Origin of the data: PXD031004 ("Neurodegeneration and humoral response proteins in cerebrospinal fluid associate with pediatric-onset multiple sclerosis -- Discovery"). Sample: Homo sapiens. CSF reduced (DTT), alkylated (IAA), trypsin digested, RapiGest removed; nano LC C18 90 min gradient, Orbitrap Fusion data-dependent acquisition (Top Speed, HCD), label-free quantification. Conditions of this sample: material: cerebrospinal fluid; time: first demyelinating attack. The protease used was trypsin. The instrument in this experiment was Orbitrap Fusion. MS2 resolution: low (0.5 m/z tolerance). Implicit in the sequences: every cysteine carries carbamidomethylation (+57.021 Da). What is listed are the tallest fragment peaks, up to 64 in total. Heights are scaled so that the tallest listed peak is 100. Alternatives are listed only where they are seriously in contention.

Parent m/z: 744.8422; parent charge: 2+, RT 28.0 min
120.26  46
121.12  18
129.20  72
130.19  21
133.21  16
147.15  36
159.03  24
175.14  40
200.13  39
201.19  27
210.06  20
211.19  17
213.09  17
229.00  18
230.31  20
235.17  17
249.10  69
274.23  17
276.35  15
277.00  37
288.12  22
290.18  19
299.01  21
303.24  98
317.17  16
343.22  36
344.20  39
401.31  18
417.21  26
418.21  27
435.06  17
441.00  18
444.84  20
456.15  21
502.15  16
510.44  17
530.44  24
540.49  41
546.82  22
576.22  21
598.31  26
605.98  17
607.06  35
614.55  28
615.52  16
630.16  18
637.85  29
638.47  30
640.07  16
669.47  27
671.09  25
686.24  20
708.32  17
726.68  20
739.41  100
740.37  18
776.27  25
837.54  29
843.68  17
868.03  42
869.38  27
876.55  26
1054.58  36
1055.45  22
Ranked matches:
* FEGTWETGYDKR	high
Mods: none; Elemental formula: C67H93N17O22; Monoisotopic mass: 1487.6681 Da; Error: +1.2 ppm; Bonds covered: 7 of 11; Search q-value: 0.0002; Taxon: Homo sapiens; Order not shown by the fragments: F1-E2, G3-T4, W5-E6, G8-Y9
Interpreted peaks:
* 159.03 = immonium W
* 175.14 = y1
* 249.10 = a2
* 277.00 = b2
* 303.24 = y2
* 401.31 = y3-NH3
* 417.21 = b4-H2O
* 418.21 = y3
* 435.06 = b4 or y7²⁺
* 607.06 = y10²⁺
* 638.47 = y5
* 739.41 = y6
* 740.37 = y6 iso1
* 1054.58 = y8
* 1055.45 = y8 iso1